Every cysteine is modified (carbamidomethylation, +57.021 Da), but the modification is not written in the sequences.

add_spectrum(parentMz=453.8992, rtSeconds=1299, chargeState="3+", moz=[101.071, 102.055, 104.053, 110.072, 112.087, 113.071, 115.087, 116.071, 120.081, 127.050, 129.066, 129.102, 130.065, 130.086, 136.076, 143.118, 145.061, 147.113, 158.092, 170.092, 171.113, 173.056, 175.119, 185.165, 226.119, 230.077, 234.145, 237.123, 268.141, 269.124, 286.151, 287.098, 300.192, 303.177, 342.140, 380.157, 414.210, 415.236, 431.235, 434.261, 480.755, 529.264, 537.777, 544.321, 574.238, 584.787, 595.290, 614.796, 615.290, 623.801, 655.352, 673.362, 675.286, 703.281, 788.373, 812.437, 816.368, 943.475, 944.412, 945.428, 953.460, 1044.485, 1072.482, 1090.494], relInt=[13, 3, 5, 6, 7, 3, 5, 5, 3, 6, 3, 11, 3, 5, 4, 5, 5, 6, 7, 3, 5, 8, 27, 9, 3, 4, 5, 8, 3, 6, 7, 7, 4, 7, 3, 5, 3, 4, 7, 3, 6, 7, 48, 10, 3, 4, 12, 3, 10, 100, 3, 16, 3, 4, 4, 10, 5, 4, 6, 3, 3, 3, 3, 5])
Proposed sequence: IGDNMRELQQR
ID confidence: 99%
Chemical formula: C54H94N20O19S
Precursor mass error: +2.4 ppm
Backbone bonds with an ion: 10 of 10
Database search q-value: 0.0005
From protein: Apolipoprotein A-IV (APOA4, F6RZ27)
Protein positions: 127-137
Organism: Equus caballus
Labelled peaks: 101.071: imm(Q), 102.055: imm(E), 104.053: imm(M), 112.087: imm(R-NH3), 143.118: a2, 145.061: internal GD-CO, 158.092: y1-NH3, 171.113: b2, 173.056: internal GD, 175.119: y1, 230.077: internal DN, 286.151: y2-NH3, 287.098: internal GDN, 303.177: y2, 414.210: y3-NH3, 415.236: y6++, 431.235: y3, 480.755: y7++, 537.777: y8++, 544.321: y4, 595.290: y9++, 614.796: y10-H2O++, 615.290: y10-NH3++, 623.801: y10++, 655.352: y5-H2O, 673.362: y5, 788.373: a7, 812.437: y6-NH3, 816.368: b7, 943.475: y7-NH3

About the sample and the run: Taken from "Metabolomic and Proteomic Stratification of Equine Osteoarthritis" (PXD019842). The biological material was derived from Equus caballus. Conditions of this sample: material: synovial fluid; extract: ProteoMiner depleted. Proteins were cut into peptides with trypsin. Instrument = Q Exactive.